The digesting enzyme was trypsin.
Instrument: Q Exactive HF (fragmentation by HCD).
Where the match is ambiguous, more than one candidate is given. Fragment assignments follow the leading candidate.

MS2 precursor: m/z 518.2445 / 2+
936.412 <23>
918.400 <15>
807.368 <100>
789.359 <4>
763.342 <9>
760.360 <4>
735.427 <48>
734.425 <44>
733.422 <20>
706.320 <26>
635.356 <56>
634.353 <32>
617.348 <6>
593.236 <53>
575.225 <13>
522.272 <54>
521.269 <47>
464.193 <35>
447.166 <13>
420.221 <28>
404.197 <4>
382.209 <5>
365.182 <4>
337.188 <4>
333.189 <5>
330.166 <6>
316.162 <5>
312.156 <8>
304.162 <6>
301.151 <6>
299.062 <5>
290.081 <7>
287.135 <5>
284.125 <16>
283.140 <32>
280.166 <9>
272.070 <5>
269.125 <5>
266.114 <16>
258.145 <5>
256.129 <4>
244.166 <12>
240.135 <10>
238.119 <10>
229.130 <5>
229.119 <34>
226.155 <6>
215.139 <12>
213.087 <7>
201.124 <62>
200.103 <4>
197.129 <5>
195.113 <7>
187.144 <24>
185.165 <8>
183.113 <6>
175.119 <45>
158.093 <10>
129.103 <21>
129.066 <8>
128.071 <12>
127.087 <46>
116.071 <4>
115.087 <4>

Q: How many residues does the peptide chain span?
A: Residue count: 8.

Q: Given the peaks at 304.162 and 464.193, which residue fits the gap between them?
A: The difference is 160.031, which corresponds to cysteine (C) with carbamidomethylation, residue mass 160.031.

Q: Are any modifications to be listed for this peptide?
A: Yes, it is modified: carbamidomethylation on C6.

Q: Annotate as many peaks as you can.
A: 158.093 is y1-17; 175.119 is y1; 201.124 is a2; 229.119 is b2; 287.135 is y2-17; 304.162 is y2; 312.156 is b3-18; 330.166 is b3; 447.166 is y3-17; 464.193 is y3; 575.225 is y4-18; 593.236 is y4; 706.320 is y5; 789.359 is y6-18; 807.368 is y6; 918.400 is y7-18; 936.412 is y7

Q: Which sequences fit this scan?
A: VETLEC[+57.0215]ER 99%

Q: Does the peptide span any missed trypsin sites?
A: None present.

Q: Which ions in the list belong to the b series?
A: b2 and b3.